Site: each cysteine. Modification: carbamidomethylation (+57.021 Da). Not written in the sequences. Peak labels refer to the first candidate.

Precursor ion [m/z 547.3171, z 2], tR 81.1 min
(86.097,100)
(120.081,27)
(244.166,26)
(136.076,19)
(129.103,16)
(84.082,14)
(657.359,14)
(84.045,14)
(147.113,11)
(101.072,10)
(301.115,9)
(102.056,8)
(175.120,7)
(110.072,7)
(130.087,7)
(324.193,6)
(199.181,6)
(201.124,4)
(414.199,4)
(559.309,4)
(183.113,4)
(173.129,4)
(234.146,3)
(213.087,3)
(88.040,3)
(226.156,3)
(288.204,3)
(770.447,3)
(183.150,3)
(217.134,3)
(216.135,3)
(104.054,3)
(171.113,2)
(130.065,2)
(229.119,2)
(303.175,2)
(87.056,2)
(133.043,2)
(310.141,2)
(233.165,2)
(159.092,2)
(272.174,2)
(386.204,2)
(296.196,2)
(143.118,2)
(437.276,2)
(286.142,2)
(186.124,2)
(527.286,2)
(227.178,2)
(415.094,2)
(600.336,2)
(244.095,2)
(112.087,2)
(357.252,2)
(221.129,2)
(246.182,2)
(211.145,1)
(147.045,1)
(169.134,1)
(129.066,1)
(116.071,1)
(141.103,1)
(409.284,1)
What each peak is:
147.11	y1
244.17	y2
357.25	y3
600.34	y5
657.36	y6
770.45	y7
324.19	b3
437.28	b4
129.10	y1-18
130.09	y1-17
226.16	y2-18
84.05	a1
183.11	a2
296.20	a3
409.28	a4
143.12	int. LG-28
171.11	int. LG
183.15	int. IP-28
199.18	int. LL-28
211.15	int. IP
227.18	int. LL
244.10	int. DQ
286.14	int. LGD
301.12	int. GDQ
414.20	int. LGDQ
84.08	imm. K-17
86.10	imm. L/I
88.04	imm. D
101.07	imm. Q
Top candidate: [Gln->pyro-Glu]-QVLLGDQIPK 99%
Molecular formula: C50H84N12O15
Mass error: +1.6 ppm
Backbone bonds with an ion: 6 of 9
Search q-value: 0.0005

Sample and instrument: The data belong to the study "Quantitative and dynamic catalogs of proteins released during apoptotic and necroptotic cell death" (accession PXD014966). Derived from Homo sapiens. Sample details: time: 3 h; method: label-free. Protein digestion was performed with trypsin. Frag. method: HCD.